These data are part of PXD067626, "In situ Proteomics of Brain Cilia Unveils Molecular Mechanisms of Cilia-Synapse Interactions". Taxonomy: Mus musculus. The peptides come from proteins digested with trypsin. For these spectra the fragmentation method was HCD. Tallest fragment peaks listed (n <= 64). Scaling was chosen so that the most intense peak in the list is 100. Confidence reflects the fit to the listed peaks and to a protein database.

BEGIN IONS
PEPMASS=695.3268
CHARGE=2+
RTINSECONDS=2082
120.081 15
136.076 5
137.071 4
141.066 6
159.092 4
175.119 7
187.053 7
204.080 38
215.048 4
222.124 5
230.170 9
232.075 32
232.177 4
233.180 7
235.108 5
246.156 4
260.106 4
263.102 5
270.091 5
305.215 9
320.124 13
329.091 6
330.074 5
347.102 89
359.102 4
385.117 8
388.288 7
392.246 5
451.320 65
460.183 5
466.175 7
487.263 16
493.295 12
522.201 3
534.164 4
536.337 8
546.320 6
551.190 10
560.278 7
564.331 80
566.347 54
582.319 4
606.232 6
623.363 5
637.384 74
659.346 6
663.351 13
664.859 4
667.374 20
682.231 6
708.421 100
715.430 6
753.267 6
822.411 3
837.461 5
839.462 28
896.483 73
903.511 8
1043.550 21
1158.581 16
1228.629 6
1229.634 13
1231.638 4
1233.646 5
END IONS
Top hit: C(cam)ADFGMAADK(tmtpro) [0.99]
Modifications: carbamidomethylation on C1 and a TMTpro tag on K10 | Formula: C52[13C]7H93N13[15N]2O19S2 | Calculated mass: 1388.6389 Da | Explained intensity: 65% | Cleavages seen: 8 of 9 | From protein: Propionyl-CoA carboxylase beta chain, mitochondrial (Pccb, Q99MN9) | Organism: Mus musculus | Observed mass: 1388.639 Da | Order taken from the database: C1-A2
Ions assigned: [(451.320, "y1 +K(tmtpro)"), (566.347, "y2 +D"), (637.384, "y3 +A"), (708.421, "y4 +A"), (839.462, "y5 +M"), (896.483, "y6 +G"), (1043.550, "y7 +F"), (1158.581, "y8 +D"), (232.075, "b2 +C(cam)A"), (347.102, "b3 +D"), (551.190, "b5 +FG"), (682.231, "b6 +M"), (753.267, "b7 +A"), (329.091, "b3-H2O"), (204.080, "a2"), (235.108, "int DF-CO"), (260.106, "int GMA"), (263.102, "int DF"), (320.124, "int DFG"), (120.081, "F immonium"), (305.215, "cleaved tag")]